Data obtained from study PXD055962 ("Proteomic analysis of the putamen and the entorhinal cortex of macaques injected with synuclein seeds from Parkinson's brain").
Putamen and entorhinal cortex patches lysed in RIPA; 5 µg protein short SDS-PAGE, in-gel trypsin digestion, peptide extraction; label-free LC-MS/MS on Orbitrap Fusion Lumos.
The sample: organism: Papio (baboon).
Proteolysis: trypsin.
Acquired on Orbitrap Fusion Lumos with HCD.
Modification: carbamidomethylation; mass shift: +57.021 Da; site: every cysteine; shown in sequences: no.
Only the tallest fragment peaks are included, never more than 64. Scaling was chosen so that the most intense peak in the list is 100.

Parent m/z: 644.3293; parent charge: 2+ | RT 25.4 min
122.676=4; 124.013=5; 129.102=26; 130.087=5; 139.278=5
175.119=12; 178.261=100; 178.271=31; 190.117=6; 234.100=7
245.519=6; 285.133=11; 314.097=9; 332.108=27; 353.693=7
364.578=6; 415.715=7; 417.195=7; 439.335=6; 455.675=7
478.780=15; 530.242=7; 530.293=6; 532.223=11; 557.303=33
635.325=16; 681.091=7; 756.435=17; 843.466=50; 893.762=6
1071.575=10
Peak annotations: y1 = 175.119; y5 = 557.303; y7 = 756.435; y8 = 843.466; y9^2 = 478.780; y10 = 1071.575; b3 = 332.108; b5 = 532.223; b3-18 = 314.097; precursor-18^2 = 635.325; int. TDIS = 417.195
Likeliest peptide: DTDISAKPEGVR
Certainty: almost certain, 99%
Modified residues: none
Molecular formula: C53H90N16O21
Calculated mass: 1286.6466 Da
Precursor mass error: -2.0 ppm
Matched intensity: 44%
Bond coverage: 6 of 11
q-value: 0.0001
Neutral mass: 1286.644 Da